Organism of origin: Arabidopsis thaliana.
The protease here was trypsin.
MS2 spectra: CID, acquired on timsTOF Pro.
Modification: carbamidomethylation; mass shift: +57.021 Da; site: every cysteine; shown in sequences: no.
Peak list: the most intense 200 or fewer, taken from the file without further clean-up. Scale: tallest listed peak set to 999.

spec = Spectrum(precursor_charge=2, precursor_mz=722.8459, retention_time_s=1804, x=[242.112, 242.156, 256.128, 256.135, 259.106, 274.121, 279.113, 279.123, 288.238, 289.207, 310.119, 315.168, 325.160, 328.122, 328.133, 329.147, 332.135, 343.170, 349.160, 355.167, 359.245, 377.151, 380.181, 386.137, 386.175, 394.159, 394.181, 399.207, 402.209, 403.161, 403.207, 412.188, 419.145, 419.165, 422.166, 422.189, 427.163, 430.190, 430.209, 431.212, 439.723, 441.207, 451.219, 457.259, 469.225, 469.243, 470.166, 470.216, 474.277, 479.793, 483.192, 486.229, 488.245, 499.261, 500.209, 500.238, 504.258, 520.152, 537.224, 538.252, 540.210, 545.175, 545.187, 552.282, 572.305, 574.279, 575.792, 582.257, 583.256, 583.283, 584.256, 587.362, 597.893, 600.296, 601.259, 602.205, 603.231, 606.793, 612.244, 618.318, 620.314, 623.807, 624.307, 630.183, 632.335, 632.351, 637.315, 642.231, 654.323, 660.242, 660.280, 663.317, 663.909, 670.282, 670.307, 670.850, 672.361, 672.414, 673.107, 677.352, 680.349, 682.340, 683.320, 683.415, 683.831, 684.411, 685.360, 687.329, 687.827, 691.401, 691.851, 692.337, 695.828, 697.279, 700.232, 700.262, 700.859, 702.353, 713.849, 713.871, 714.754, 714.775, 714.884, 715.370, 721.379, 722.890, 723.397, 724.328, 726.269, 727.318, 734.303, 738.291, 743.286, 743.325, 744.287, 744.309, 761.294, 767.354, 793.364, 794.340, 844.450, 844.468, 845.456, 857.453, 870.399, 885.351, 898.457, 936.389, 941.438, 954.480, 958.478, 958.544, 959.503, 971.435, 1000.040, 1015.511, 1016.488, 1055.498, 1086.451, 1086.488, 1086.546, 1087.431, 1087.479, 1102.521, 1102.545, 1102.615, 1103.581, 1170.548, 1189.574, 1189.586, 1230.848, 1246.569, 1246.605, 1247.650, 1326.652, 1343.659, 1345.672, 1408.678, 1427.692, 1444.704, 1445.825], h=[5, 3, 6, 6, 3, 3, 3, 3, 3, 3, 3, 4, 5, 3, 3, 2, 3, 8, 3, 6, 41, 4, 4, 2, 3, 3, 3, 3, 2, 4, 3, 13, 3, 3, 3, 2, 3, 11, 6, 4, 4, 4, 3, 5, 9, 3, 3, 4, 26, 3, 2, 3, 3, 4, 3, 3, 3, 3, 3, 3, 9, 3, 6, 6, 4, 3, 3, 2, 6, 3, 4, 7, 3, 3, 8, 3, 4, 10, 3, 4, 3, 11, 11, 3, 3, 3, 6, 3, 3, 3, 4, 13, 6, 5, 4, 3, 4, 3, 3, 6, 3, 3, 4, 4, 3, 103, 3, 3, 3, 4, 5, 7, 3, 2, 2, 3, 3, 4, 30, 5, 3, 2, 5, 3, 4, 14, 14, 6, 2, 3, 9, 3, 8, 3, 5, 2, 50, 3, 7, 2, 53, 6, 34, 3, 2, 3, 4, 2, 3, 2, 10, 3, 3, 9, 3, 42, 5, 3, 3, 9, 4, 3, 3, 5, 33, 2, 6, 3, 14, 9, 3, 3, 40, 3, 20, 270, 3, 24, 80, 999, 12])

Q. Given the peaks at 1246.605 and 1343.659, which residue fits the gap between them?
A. The two peaks differ by 97.054; this matches proline (P), residue mass 97.053.

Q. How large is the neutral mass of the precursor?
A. 1443.677 Da = 2 × (m/z − 1.00728).

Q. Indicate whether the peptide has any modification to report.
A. No, none to report.

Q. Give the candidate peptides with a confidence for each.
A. TPGSSGNCPIDALR [99%]

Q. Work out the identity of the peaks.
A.
ion	m/z
y3+	359.245
y4+	474.277
y5+	587.362
y6+	684.411
y7+	844.450
y8+	958.478
y9+	1015.511
y10+	1102.545
y11+	1189.574
y12+	1246.605
y12++	623.807
y13+	1343.659
b3+	256.135
b4+	343.170
b5+	430.190
b7+	601.259
b8+	761.294
b10+	971.435
b11+	1086.451
y9-H2O++	499.261
y13-NH3+	1326.652
y13-H2O++	663.317
b4-H2O+	325.160
b5-H2O+	412.188
b7-H2O+	583.256
b8-H2O+	743.286
a4+	315.168
precursor-H2O++	713.849
precursor+	1444.704
internal SGN	259.106
internal PGSS	329.147
internal PGSSG	386.175
b7-H2O+ iso1	584.256
y12++ iso1	624.307
b8-H2O+ iso1	744.287
y7+ iso1	845.456

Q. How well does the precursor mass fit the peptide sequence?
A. Using the theoretical m/z of 722.8461, one obtains an error of -0.3 ppm.

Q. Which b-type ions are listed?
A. b3, b4, b5, b7, b8, b10 and b11.

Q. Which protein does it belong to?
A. Lipid transfer protein EARLI 1 (EARLI1, Q39176), residues 78 to 91; the same sequence is also encoded elsewhere (other genes: 6).